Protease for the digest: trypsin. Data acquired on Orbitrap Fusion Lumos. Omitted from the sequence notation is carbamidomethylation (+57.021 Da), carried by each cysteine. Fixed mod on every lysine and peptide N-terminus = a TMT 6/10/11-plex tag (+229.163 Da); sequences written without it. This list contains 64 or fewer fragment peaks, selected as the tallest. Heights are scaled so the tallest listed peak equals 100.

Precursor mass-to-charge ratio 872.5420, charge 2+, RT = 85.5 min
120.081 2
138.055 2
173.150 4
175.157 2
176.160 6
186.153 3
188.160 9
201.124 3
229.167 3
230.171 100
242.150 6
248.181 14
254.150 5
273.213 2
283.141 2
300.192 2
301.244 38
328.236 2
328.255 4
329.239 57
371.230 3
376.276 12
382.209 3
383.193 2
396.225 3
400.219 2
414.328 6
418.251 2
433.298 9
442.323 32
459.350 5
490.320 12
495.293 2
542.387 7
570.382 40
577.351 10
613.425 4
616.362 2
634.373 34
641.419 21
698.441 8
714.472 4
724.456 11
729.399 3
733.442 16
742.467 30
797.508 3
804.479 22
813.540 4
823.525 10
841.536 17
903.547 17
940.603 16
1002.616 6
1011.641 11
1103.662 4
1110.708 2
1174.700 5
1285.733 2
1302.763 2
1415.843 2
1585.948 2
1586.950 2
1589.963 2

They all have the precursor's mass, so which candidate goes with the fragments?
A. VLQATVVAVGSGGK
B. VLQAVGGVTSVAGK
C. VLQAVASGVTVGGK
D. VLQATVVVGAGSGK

Result: A, VLQATVVAVGSGGK.

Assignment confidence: very strong
Peak assignments:
int(TV)	201.12
tag ion	230.17
int(LQ)	242.15
int(TVV)	300.19
a1	301.24
b1	329.24
int(ATVV)	371.23
y1	376.28
int(QATV)	400.22
a2	414.33
y2	433.30
b2	442.32
y3	490.32
a3	542.39
b3	570.38
y4	577.35
a4	613.43
y5-H2O	616.36
y5	634.37
b4	641.42
a5	714.47
b5-H2O	724.46
y6	733.44
b5	742.47
y7	804.48
a6	813.54
b6-H2O	823.53
b6	841.54
y8	903.55
b7	940.60
y9	1002.62
b8	1011.64
y10	1103.66
b9	1110.71
y11	1174.70
y12-NH3	1285.73
y12	1302.76
y13	1415.84